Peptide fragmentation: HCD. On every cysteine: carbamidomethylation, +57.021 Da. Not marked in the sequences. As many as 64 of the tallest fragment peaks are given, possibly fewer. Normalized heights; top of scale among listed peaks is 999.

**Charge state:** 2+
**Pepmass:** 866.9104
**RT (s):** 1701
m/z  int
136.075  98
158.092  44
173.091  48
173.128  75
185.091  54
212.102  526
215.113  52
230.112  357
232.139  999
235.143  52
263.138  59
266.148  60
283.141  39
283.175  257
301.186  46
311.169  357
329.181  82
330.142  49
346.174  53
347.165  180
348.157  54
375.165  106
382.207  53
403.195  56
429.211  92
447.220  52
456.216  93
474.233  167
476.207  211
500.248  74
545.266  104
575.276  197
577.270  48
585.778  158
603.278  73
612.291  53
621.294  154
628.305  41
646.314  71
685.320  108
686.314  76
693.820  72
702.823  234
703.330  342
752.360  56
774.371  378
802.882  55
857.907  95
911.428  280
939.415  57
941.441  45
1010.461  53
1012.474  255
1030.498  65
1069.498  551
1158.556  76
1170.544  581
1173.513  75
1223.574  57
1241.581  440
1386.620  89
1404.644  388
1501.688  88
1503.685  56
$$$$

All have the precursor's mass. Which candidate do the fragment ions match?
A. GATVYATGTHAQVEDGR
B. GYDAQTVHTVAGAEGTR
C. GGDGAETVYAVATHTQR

It's A: GATVYATGTHAQVEDGR. Tally of matched b and y ions: 23 for A, 0 for B and 0 for C.

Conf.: 99%
Assigned peaks:
232.139 y2
347.165 y3
476.207 y4
575.276 y5
703.330 y6
774.371 y7
911.428 y8
456.216 y8++
1012.474 y9
1069.498 y10
1170.544 y11
585.778 y11++
1241.581 y12
621.294 y12++
1404.644 y13
702.823 y13++
752.360 y14++
802.882 y15++
230.112 b3
329.181 b4
1030.498 b11
1158.556 b12
1501.688 b15
158.092 y1-NH3
215.113 y2-NH3
330.142 y3-NH3
685.320 y6-H2O
686.314 y6-NH3
1223.574 y12-H2O
612.291 y12-H2O++
693.820 y13-H2O++
212.102 b3-H2O
311.169 b4-H2O
474.233 b5-H2O
545.266 b6-H2O
646.314 b7-H2O
941.441 b10-H2O
301.186 a4
857.907 precursor-H2O++
173.091 int(AT)
235.143 int(VY-CO)
263.138 int(VY)
136.075 immonium Y